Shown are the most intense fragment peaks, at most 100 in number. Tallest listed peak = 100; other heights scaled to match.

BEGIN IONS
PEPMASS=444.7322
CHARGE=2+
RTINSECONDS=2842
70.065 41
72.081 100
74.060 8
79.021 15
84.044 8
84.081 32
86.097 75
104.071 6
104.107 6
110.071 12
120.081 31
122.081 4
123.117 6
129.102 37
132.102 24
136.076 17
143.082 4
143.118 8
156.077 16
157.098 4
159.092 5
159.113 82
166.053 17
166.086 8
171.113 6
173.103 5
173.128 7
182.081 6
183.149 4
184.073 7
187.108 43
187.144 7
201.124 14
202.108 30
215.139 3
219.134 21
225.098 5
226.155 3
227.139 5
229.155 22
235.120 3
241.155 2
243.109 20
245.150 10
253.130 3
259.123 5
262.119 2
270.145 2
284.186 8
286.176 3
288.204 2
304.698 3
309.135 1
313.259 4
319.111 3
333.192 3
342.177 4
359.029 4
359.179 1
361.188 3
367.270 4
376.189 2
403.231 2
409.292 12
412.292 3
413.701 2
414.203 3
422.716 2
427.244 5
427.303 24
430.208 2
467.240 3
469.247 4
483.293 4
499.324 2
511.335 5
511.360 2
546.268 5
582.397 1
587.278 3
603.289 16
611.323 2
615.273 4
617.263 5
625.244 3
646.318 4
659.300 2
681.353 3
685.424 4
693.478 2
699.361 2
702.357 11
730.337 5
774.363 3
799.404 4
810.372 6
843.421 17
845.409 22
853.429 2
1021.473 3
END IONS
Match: SVVGGFVSH
Certainty: 99%
Alternative assignments: nothing close
Matched intensity: 33%
Bonds covered: 6 of 8
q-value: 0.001
Source protein: Unconventional myosin-VI (MYO6, Q9UM54)
Protein positions: 219-227
Measured neutral mass: 887.450 Da
Fragment ions: 156.077 [y1], 243.109 [y2], 342.177 [y3], 546.268 [y5], 603.289 [y6], 702.357 [y7], 187.108 [b2], 286.176 [b3], 225.098 [y2-H2O], 159.113 [a2], 262.119 [internal GGF], 361.188 [internal VGGF], 72.081 [imm. V], 110.071 [imm. H], 120.081 [imm. F]

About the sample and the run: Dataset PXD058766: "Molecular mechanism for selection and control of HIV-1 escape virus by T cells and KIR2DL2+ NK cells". The study's record names Homo sapiens and Human immunodeficiency virus 1. Experimental condition: strain: CD4.221-C*12:02; material: B lymphoblastoid cells; treatment: HIV-1 NL4-3 PolV472A infection; genotype: virus Pol V472A mutant; time: 3 days post infection; extract: HLA class I peptides (W6/32 immunoprecipitation); fraction: even fraction pool. Peptides analyzed as is, no protease digest. Instrument for these spectra: Q Exactive HF.